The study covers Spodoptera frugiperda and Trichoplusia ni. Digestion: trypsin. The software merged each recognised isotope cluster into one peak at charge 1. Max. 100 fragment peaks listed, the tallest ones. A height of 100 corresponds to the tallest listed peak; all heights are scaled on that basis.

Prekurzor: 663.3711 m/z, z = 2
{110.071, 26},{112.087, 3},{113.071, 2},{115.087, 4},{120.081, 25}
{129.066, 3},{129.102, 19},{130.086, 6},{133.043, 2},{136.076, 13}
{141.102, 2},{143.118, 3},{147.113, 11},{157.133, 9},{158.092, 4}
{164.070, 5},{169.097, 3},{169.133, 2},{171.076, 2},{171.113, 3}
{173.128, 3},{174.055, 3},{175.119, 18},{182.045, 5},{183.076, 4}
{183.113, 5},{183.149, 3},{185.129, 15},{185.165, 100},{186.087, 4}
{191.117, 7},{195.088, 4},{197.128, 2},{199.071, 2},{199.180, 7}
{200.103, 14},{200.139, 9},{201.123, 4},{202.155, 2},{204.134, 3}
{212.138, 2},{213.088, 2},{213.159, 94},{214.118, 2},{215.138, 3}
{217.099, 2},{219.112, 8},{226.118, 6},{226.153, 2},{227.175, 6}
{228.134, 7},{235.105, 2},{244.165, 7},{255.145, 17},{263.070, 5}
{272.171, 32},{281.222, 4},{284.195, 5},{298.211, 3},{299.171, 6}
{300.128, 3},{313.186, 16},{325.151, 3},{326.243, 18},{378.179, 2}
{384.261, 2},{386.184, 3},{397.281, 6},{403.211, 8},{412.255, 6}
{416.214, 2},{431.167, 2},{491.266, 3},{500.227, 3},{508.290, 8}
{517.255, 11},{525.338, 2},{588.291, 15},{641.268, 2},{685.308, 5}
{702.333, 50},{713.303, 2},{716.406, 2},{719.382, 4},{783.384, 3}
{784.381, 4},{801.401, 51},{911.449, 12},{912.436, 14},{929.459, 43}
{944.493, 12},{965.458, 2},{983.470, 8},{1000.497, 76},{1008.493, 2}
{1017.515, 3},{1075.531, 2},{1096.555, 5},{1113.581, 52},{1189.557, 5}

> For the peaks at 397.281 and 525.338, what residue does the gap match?
The two peaks differ by 128.057; this matches glutamine (Q), residue mass 128.059.

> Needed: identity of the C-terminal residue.
Arginine (R)

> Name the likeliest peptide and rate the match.
VIIAQVNANMPR (almost certain)

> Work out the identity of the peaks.
185.165: a2
213.159: b2
1000.497: y9
1113.581: y10
801.401: y7
702.333: y6
929.459: y8
272.171: y2
175.119: y1
326.243: b3
255.145: y2-NH3
313.186: internal IAQ
185.129: internal IA
588.291: y5
912.436: y8-NH3
200.103: internal AQ
517.255: y4
200.139: internal QV-CO
157.133: internal IA-CO
403.211: y3
983.470: y9-NH3
228.134: internal QV
199.180: internal II-CO
299.171: internal AQV
412.255: internal IAQV
397.281: b4
227.175: internal II
1096.555: y10-NH3
685.308: y6-NH3
186.087: internal NA
784.381: y7-NH3
158.092: y1-NH3
112.087: imm. R-NH3
386.184: y3-NH3
500.227: y4-NH3
298.211: internal IIA
300.128: internal NAN
431.167: internal NANM
214.118: internal VN
525.338: b5

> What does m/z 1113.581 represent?
You are looking at y10 at m/z 1113.581, which corresponds to the last 10 residues (IAQVNANMPR), charge 1+.

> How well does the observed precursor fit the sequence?
The calculated value is m/z 663.3715, and the resulting error is -0.7 ppm.

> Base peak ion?
Ion: a2. m/z: 185.165. Corresponds to the first 2 residues (VI), charge 1+, minus CO.

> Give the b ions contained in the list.
b2, b3, b4 and b5.